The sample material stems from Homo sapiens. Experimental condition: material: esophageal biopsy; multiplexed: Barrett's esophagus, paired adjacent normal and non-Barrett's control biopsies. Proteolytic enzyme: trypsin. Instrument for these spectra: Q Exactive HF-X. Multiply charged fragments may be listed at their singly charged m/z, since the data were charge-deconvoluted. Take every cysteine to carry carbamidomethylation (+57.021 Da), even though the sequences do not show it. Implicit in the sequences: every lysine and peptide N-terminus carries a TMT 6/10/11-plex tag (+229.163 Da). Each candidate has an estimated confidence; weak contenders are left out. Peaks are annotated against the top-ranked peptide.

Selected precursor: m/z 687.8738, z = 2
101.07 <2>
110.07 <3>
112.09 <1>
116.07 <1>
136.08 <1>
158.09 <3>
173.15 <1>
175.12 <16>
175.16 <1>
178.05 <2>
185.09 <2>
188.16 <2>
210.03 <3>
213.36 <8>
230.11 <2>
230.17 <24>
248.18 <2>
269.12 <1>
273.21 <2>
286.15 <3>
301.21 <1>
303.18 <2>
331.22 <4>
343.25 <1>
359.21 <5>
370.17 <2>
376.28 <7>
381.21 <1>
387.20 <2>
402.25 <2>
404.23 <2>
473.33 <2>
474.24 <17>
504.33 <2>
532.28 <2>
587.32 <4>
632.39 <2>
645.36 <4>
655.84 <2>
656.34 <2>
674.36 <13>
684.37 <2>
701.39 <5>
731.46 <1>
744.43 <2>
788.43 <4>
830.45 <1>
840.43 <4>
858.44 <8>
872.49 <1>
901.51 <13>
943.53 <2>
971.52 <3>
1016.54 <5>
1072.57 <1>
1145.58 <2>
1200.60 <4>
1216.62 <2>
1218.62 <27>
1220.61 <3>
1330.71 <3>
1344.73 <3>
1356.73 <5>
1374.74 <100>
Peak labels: 175.12 y(1) +R | 303.18 y(2) +Q | 404.23 y(3) +T | 701.39 y(6) +PSI | 788.43 y(7) +S | 901.51 y(8) +L | 1016.54 y(9) +D | 359.21 b(1) +E | 474.24 b(2) +D | 587.32 b(3) +L | 674.36 b(4) +S | 858.44 b(6) +PS | 971.52 b(7) +I | 1072.57 b(8) +T | 158.09 y(1)-NH3 | 286.15 y(2)-NH3 | 387.20 y(3)-NH3 | 684.37 y(6)-NH3 | 656.34 b(4)-H2O | 840.43 b(6)-H2O | 331.22 a(1) | 830.45 a(6) | 943.53 a(7) | 1374.74 precursor | 101.07 imm Q | 112.09 imm R-NH3 | 230.17 whole tag
Assignment: EDLSPSITQR
Match probability: 99%
Calculated mass: 1373.7353 Da
Mass error: -1.7 ppm
Share of listed intensity explained: 69%
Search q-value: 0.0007
Protein: Nidogen-1 (NID1, P14543)
Protein's organism: Homo sapiens
Measured neutral mass: 1373.733 Da
Order not shown by the fragments: P5-S6